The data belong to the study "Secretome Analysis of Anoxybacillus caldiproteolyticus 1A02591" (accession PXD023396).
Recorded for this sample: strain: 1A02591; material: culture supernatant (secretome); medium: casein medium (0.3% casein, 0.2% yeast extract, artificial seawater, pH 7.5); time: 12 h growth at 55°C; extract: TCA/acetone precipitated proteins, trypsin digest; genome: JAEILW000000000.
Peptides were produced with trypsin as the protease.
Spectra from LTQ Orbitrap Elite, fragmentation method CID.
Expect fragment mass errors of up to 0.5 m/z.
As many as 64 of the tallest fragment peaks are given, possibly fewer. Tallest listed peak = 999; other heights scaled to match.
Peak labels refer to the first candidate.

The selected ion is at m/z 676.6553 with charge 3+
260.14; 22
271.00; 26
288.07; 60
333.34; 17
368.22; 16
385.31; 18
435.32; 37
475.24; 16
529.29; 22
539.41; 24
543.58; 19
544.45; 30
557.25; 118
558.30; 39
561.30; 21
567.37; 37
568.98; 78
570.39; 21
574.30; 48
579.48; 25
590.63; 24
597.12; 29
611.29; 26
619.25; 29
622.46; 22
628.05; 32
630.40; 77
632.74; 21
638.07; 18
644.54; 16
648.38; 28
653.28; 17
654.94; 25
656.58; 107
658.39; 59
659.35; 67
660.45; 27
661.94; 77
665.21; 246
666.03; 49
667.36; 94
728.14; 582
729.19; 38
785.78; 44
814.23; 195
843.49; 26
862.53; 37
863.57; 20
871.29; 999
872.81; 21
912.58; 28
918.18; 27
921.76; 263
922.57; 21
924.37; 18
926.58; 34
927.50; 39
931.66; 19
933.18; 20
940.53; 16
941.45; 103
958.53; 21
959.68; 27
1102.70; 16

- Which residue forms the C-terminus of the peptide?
  That is lysine (K).

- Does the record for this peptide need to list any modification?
  None.

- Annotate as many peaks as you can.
  260.14 a2, 288.07 b2, 557.25 b5-NH3, 558.30 b5-NH3+i, 567.37 y4, 574.30 b5, 579.48 y9^2, 728.14 y12^2, 814.23 y14^2, 843.49 y6, 871.29 y15^2 or b8, 921.76 y16^2, 941.45 b16^2 or y7-NH3, 958.53 y7

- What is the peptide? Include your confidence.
  WTNGDPVTAKDFEYAWK (almost certain)

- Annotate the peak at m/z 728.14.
  m/z 728.14 is y12^2: the last 12 residues (PVTAKDFEYAWK), charge 2+.

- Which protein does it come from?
  Oligopeptide transport system substrate-binding protein (HNR31_001697, A0A7W0BXU7), residues 115 to 131.